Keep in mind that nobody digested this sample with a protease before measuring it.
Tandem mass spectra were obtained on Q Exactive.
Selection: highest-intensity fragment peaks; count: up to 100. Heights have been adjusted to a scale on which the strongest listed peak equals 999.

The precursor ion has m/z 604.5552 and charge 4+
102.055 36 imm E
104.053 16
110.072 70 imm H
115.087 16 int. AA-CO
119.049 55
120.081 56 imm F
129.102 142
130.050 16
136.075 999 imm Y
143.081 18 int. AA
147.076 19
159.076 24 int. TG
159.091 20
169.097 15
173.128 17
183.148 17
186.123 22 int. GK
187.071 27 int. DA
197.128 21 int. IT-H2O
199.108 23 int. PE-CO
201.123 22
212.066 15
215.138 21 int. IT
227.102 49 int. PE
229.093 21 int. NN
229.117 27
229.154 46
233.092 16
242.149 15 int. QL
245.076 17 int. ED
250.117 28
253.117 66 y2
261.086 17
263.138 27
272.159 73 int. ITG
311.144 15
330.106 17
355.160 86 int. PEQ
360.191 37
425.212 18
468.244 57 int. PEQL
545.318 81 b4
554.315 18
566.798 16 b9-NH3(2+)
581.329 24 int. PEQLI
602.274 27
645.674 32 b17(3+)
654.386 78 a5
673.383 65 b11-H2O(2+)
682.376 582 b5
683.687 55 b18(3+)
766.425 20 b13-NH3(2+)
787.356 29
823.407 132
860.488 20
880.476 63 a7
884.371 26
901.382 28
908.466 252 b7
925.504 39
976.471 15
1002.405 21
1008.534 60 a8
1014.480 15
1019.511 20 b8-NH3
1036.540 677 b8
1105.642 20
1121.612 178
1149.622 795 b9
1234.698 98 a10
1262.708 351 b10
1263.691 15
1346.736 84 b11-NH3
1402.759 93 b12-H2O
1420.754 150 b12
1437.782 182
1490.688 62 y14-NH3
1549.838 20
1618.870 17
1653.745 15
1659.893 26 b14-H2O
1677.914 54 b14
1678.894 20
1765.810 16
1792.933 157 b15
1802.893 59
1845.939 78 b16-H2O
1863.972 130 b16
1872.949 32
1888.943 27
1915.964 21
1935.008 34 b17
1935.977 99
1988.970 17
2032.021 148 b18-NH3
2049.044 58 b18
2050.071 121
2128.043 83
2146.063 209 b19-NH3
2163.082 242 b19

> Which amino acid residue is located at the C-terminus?
Alanine, symbol A.

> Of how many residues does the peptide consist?
Residue count: 21.

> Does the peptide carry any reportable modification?
No modification to report.

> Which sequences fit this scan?
RQLFHPEQLITGKEDAANNYA
Chance of being right: 0.99

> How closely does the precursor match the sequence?
The calculated m/z comes out at 604.5567, for an error of -2.6 ppm.

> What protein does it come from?
Tubulin alpha-1A chain (Tuba1a, P68369), residues 84 to 104; the same sequence is also encoded elsewhere (other genes: 6).